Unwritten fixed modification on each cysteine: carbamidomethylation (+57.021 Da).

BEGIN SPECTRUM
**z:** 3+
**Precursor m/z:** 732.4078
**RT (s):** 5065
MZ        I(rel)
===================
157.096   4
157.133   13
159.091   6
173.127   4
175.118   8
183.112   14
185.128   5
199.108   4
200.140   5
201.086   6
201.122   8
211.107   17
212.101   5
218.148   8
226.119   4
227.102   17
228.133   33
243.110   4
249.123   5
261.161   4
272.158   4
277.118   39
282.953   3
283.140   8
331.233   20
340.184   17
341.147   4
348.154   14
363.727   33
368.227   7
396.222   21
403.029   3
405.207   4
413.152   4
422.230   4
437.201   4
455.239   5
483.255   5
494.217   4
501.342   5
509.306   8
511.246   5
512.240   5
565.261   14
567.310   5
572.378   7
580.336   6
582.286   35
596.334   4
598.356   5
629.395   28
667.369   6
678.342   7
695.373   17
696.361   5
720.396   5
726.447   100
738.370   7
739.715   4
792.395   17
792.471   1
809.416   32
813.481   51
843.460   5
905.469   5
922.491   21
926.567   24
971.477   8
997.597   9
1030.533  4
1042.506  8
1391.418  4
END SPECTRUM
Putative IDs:
1. INPELGNAIFEALSPGAGILAK 0.99
Calculated mass: 2194.1998 Da
Precursor mass error: +0.8 ppm
Backbone bonds with an ion: 14 of 21
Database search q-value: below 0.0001
Source protein: Uncharacterized protein (PTTT1_LOCUS11904, A0A8J9X2R6)
Location: 39-60
Measured neutral mass: 2194.202 Da
Order not fixed by the main ion series: I1-N2, P3-L5, G6-N7, F10-E11, G18-I19, A21-K22
Peaks accounted for: 218.148 = y2 | 331.233 = y3 | 501.342 = y5 | 572.378 = y6 | 629.395 = y7 | 726.447 = y8 | 363.727 = y8 2+ | 813.481 = y9 | 926.567 = y10 | 997.597 = y11 | 228.133 = b2 | 567.310 = b5 | 738.370 = b7 | 809.416 = b8 | 922.491 = b9 | 201.122 = y2-NH3 | 211.107 = b2-NH3 | 437.201 = b4-NH3 | 792.395 = b8-NH3 | 905.469 = b9-NH3 | 200.140 = a2 | 157.133 = internal AI-CO | 185.128 = internal AI | 199.108 = internal PE-CO | 201.086 = internal EA | 212.101 = internal NP | 226.119 = internal PGA | 227.102 = internal PE | 243.110 = internal GNA | 249.123 = internal FE-CO | 272.158 = internal ALS | 277.118 = internal FE | 283.140 = internal PGAG | 340.184 = internal PEL | 341.147 = internal NPE | 348.154 = internal FEA | 396.222 = internal PGAGI | 509.306 = internal PGAGIL | 511.246 = internal PELGN | 582.286 = internal PELGNA

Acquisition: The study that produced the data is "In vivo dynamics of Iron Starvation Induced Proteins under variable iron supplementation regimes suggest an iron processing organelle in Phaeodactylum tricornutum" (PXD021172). Sample: Phaeodactylum tricornutum. Sample conditions: material: cells. Proteins were cut into peptides with trypsin. MS used: Q Exactive Plus.